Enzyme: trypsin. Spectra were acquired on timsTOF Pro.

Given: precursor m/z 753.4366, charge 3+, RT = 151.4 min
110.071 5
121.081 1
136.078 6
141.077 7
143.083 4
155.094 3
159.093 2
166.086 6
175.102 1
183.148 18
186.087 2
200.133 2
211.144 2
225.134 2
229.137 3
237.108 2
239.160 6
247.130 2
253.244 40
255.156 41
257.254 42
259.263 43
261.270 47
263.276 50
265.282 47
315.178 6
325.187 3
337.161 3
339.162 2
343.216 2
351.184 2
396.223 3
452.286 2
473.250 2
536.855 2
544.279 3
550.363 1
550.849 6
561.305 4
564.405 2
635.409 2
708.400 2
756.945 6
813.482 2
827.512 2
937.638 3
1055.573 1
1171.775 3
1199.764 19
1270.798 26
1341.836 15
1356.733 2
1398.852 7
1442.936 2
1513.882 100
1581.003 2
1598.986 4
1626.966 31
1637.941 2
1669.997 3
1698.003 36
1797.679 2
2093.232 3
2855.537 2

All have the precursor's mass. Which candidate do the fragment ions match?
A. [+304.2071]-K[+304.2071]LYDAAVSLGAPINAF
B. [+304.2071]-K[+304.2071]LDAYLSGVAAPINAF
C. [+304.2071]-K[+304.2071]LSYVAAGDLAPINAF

(C)
How many b and y ions match? 5 for A, 5 for B and 12 for C.

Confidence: confident
Fragment annotation: Imm-Y (136.08), y1 (166.09), int. PIN (325.19), int. APIN (396.22), y5-NH3 (544.28), b4++ (550.85), y5 (561.31), b3 (937.64), b5 (1199.76), b6 (1270.80), b7 (1341.84), b8 (1398.85), b9 (1513.88), b10 (1626.97), b11 (1698.00), b15 (2093.23)